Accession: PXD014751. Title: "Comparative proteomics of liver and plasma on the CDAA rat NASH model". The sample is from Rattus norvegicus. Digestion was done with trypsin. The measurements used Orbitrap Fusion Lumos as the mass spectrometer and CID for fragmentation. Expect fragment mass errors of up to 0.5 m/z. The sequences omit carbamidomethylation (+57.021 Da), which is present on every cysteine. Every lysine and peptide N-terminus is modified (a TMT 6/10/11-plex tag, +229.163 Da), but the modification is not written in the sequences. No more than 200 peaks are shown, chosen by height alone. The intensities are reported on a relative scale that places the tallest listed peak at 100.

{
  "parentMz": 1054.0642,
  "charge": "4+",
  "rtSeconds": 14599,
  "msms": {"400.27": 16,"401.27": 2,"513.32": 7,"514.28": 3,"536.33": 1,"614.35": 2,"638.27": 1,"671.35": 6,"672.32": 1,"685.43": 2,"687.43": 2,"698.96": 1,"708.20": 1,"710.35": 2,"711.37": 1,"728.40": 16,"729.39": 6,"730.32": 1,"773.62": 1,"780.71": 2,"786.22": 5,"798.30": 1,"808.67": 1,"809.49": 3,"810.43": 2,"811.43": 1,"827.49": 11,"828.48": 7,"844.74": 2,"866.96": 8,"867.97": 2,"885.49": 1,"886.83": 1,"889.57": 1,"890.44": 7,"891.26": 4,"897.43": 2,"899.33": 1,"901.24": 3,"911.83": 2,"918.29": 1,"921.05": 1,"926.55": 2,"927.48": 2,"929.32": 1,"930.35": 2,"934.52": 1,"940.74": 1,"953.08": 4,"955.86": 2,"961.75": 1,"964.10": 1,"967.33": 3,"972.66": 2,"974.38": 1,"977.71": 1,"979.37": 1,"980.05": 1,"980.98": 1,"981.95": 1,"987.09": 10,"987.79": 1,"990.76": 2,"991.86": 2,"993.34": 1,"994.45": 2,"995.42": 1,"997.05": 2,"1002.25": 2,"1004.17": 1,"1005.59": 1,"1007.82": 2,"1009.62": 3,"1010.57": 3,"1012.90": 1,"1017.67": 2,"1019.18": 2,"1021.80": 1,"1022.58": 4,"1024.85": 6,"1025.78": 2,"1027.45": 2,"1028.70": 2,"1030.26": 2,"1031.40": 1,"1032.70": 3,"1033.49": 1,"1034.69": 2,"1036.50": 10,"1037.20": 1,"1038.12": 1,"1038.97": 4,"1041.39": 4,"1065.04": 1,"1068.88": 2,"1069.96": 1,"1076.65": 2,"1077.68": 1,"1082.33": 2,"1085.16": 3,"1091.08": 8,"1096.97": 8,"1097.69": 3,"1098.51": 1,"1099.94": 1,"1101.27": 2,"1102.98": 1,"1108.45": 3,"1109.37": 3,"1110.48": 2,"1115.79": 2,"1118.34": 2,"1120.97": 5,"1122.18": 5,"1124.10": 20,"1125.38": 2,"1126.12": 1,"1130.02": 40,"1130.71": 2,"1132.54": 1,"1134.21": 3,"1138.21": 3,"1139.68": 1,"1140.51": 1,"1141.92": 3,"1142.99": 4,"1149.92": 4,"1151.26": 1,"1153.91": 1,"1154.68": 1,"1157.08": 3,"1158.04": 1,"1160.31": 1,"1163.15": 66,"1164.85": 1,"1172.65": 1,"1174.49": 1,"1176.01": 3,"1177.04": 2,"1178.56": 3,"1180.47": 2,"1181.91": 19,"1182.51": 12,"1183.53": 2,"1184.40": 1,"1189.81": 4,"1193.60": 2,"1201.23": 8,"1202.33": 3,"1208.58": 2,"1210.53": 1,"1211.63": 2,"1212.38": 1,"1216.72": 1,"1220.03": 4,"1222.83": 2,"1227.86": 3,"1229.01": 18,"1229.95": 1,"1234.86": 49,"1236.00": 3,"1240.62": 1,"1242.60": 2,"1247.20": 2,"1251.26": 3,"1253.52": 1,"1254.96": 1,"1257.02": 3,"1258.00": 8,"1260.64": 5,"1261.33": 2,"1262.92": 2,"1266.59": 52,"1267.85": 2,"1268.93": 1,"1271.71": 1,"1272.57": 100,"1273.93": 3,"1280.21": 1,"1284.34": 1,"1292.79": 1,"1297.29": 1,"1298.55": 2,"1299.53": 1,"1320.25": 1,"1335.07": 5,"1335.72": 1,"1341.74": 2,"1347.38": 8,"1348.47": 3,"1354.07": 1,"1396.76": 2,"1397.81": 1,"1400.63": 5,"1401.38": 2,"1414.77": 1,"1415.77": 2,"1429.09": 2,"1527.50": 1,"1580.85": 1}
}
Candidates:
- RHDGLPGLAVQWGAIGDVGIILEAMGTNDTVVGGTLPQR, confident
Calculated mass: 4212.2317 Da
Precursor mass error: -0.9 ppm
Matched intensity: 24%
Protein: Fatty acid synthase (Fasn, P12785)
Protein positions: 2043-2081
Neutral mass: 4212.228 Da
What each peak is: y3 = 400.27; y4 = 513.32; y5 = 614.35; y6 = 671.35; y7 = 728.40; y8 = 827.49; y9 = 926.55; b11++ = 687.43; b18++ = 1036.50; b22++ = 1234.86; b31+++ = 1130.02; b33+++ = 1181.91; y10-H2O = 1009.62; y10-NH3 = 1010.57; y14-H2O = 1396.76; y3 isotope = 401.27; y6 isotope = 672.32; y7 isotope = 729.39; y8 isotope = 828.48; y14-H2O isotope = 1397.81